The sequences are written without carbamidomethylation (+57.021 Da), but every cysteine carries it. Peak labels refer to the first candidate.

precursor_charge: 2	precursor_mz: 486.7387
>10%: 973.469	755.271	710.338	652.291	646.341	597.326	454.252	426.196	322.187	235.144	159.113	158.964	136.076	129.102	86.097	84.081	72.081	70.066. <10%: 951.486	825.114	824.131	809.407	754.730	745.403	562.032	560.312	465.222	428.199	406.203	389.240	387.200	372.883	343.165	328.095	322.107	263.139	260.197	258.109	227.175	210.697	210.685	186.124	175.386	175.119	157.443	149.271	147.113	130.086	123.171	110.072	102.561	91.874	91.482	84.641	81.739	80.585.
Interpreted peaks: 72.081 = Imm-V | 84.081 = Imm-K-NH3 | 86.097 = Imm-L/I | 129.102 = y1-H2O | 130.086 = y1-NH3 | 136.076 = Imm-Y | 147.113 = y1 | 235.144 = a2 | 263.139 = b2 | 322.107 = int. SSM[+15.9949] | 389.240 = y3 | 646.341 = y6-CH4SO | 710.338 = y6 | 809.407 = y7
Proposed peptides:
1. YVSSM[+15.9949]LEK (95%)
Formula: C42H69N9O15S; Calculated monoisotopic mass: 971.4634 Da; Precursor mass error: -0.6 ppm; Bond coverage: 4 of 7; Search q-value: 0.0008; Protein: Putative peptidase M50 (NCAV_0031, A0A2K5ANL1); Protein positions: 356-363; Species: Candidatus Nitrosocaldus; Measured neutral mass: 971.463 Da

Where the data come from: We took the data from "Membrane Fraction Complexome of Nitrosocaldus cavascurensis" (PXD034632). Sample source (organism): Candidatus Nitrosocaldus cavascurensis. Sample conditions: material: cell membrane fraction; medium: freshwater medium with 1 mM ammonium chloride and 1 mM pyruvate; setting: bioreactor batch culture at 68 °C, pH 7.0; extract: n-dodecyl-beta-D-maltoside solubilized membrane proteins, blue-native PAGE gel bands. The protein sample was treated with trypsin for digestion. Data acquired on Q Exactive HF. Fragment peaks have been charge-reduced to 1+ wherever their charge could be determined.